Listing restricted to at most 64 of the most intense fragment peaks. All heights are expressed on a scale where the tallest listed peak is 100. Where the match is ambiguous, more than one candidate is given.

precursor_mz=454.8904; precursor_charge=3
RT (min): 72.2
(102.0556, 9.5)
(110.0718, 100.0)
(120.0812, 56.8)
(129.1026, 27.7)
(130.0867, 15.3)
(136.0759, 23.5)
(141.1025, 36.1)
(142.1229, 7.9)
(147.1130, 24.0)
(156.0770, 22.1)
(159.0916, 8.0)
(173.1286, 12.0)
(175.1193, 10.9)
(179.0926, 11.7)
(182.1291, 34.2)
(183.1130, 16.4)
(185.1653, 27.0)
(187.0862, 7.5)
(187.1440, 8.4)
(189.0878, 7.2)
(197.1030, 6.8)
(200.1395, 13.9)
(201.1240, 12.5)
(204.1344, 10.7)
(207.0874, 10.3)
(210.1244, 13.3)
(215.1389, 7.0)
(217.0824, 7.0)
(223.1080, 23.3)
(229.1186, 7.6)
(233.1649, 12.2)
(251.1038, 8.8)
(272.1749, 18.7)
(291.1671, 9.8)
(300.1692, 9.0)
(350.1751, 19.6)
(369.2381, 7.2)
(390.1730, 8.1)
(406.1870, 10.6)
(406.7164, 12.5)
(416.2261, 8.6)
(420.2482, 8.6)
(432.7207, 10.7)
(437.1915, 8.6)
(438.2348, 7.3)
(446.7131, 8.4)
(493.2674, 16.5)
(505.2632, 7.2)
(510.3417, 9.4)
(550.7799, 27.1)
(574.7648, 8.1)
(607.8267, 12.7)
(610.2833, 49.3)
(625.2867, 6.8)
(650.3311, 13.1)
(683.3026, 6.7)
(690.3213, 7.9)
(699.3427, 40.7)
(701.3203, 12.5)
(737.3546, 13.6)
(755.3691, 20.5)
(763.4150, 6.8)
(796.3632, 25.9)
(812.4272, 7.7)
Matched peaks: 110.0718 imm. H | 120.0812 imm. F | 129.1026 y1-18 | 147.1130 y1 | 130.0867 y1-17 | 204.1344 y2 | 102.0556 imm. E | 187.1440 a2 | 574.7648 y10^2+ | 690.3213 y6 | 215.1389 b2 | 625.2867 y11^2+
Sequence: LTSEEIFHSN[Deamidated]GK
Match confidence: 75%

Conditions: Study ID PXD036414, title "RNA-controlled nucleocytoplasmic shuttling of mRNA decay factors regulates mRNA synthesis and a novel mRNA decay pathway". The sample under study is from Saccharomyces cerevisiae. Conditions of this sample: treatment: anti-FLAG pull-down (bait Xrn1-FLAG); extract: SDS-PAGE in-gel tryptic digest. Digestion protease: trypsin. MS instrument: Q Exactive | fragmentation: HCD.